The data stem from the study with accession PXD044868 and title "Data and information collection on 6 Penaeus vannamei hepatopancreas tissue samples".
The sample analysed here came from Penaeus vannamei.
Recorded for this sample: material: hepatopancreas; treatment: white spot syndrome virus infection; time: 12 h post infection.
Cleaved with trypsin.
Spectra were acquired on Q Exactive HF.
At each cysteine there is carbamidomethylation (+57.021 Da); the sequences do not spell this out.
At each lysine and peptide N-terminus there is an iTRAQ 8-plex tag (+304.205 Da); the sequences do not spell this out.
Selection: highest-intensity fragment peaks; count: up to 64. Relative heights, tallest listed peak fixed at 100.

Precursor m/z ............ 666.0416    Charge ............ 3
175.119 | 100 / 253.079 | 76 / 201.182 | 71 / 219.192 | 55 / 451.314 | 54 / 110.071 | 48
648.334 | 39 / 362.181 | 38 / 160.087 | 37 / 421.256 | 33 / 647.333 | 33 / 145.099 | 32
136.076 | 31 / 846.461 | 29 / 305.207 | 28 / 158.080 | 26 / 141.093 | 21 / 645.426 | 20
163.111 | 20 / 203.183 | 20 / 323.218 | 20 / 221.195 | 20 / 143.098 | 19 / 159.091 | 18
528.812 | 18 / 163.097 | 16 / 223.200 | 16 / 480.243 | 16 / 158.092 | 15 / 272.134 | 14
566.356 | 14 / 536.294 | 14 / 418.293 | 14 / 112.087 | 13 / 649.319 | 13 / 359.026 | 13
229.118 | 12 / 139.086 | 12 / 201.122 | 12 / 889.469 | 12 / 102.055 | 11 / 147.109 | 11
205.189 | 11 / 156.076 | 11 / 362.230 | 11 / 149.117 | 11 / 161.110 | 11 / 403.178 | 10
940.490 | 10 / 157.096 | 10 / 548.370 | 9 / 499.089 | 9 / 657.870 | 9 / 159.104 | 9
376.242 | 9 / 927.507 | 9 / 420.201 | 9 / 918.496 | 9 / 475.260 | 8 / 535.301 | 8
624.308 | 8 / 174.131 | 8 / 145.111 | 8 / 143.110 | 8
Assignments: 175.119 y1 +R; 421.256 y3 +VF; 940.490 y7; 362.230 b1 +G; 528.812 b4^2 +FKD; 158.092 y1-NH3; 112.087 imm(R-NH3); 136.076 imm(Y)
What it could be:
- GFKDQIYDVFR	fairly confident, 90%
Modifications: only the fixed ones
Calculated mass: 1995.1039 Da
Precursor error: -0.5 ppm
Share of listed intensity explained: 17%
Bonds covered: 4 of 10
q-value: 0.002
Residues the ladder does not order: F2-D4, Q5-D8, V9-F10